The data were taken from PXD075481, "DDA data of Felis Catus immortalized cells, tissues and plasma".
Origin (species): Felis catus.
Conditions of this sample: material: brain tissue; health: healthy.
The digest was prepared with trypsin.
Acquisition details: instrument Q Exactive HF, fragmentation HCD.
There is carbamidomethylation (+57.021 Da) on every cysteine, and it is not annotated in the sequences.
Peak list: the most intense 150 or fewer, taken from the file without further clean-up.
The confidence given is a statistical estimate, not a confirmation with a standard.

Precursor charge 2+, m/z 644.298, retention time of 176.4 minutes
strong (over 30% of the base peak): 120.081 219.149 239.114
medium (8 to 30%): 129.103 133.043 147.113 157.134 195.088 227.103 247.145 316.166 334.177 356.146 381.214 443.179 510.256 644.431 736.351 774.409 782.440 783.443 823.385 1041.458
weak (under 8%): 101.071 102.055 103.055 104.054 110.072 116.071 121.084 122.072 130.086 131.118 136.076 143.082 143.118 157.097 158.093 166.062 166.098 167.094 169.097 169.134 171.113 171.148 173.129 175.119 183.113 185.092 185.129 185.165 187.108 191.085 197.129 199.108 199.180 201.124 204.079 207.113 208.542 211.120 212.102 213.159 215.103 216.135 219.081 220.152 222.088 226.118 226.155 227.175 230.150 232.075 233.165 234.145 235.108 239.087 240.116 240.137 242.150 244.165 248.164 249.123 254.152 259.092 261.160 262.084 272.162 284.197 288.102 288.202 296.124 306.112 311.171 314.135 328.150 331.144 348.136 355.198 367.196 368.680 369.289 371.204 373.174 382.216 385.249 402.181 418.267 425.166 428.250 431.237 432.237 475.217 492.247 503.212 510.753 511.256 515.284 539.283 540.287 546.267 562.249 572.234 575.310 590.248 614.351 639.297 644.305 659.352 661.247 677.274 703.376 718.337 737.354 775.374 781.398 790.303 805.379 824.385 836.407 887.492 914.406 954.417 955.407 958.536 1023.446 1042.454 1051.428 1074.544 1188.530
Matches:
1) VFSMSPEEFSK [firm, 99%]
Share of listed intensity explained: 59%
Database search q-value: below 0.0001
Measured neutral mass: 1286.581 Da
Stretches of unproven order: none
Annotation:
E immonium 102.055
M immonium 104.054
F immonium 120.081
F immonium+i 121.084
y(1)-18 129.103
y(1)-17 130.086
y(1) 147.113
internal-SP-28 157.097
internal-SP 185.092
internal-SM-28 191.085
internal-PE-28 199.108
internal-FS-28 207.113
y(2)-18 216.135
internal-SM 219.081
a(2) 219.149
a(2)+i 220.152
internal-PE 227.103
y(2) 234.145
internal-FS 235.108
b(2) 247.145
internal-EE 259.092
internal-SMS-18 288.102
internal-SPE-18 296.124
internal-SMS 306.112
internal-SPE 314.135
b(3)-18 316.166
b(3) 334.177
internal-PEE 356.146
y(6)^2 368.680
y(3) 381.214
y(3)+i 382.216
internal-SPEE 443.179
y(4)-18 492.247
internal-PEEF 503.212
y(4) 510.256
y(4)+i 511.256
internal-PEEFS 590.248
y(5) 639.297
p^2 644.305
y(6)-18 718.337
y(6) 736.351
y(6)+i 737.354
y(7)-18 805.379
y(7) 823.385
y(7)+i 824.385
y(8) 954.417
y(9)-18 1023.446
y(9) 1041.458
y(9)+i 1042.454
y(10) 1188.530
Likely also present: GLCAIAQAESLR (2+, m/z 644.84): b(2) 171.113, y(1) 175.119, y(2) 288.202, b(3) 331.144, b(4) 402.181, y(6) 703.376, y(7) 774.409, y(8) 887.492, y(9) 958.536